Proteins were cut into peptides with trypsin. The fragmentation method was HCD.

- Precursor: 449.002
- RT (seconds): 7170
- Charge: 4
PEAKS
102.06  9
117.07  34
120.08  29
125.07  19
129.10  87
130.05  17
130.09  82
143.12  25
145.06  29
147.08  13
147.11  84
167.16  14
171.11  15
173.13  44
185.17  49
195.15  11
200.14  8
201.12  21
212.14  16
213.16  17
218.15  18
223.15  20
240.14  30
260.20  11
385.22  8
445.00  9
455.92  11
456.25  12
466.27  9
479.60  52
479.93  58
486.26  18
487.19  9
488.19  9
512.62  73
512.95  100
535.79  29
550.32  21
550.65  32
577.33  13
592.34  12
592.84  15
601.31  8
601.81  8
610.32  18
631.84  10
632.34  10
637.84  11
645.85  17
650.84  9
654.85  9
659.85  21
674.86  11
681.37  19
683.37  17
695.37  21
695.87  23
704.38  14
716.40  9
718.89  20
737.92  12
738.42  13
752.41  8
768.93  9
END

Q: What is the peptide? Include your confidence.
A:
- GSLVAPDRLRFDFTAK [99%]

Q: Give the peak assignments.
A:
a2 117.07
immonium F 120.08
y1-18 129.10
y1-17 130.09
b2 145.06
y1 147.11
y2-18 200.14
y2-17 201.12
y2 218.15
b3-18 240.14
y9(3+) 385.22
y11(3+) 455.92
y11(3+) 13C 456.25
y4 466.27
y12(3+) 479.60
y12(3+) 13C 479.93
y13(3+) 512.62
y13(3+) 13C 512.95
y14(3+) 550.32
y14(3+) 13C 550.65
y9(2+) 577.33
y11-17(2+) 674.86
y11(2+) 683.37
y12(2+) 718.89

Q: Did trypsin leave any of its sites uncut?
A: No cut occurred after R8 and R10, so the count is 2.

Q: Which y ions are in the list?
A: y1, y2, y4, y9, y11, y12, y13 and y14.

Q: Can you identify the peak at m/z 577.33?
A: m/z 577.33 is due to y9(2+), that is, the last 9 residues (RLRFDFTAK), charge 2+.